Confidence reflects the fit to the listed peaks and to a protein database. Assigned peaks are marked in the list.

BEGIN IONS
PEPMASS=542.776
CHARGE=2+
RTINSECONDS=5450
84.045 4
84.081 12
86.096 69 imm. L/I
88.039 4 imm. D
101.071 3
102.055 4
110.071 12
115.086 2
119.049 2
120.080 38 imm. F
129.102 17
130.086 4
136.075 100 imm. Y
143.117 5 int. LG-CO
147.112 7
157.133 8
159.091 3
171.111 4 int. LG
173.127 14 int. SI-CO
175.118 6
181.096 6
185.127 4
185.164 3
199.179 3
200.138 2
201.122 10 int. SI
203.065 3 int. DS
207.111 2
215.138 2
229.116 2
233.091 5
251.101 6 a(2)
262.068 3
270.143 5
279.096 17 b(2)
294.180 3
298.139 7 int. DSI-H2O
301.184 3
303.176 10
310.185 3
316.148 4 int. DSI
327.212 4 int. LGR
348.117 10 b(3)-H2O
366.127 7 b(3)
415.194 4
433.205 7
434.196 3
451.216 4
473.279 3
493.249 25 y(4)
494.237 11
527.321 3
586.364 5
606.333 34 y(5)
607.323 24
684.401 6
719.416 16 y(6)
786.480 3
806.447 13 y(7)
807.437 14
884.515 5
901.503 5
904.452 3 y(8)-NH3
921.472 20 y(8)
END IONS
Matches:
1. YDSILGRFN (99%)
Elemental formula: C49H73N13O15; Calculated mass: 1083.5349 Da; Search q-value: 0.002; Neutral mass: 1083.537 Da

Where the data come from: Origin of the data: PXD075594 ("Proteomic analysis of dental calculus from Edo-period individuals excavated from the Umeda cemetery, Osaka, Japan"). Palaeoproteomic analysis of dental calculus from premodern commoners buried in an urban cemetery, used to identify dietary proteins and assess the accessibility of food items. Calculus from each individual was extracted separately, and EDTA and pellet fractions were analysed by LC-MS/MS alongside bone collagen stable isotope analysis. Recorded for this sample: organism: Homo sapiens; material: dental calculus (archaeological). Enzyme: trypsin. Instrument: Q Exactive Plus, HCD.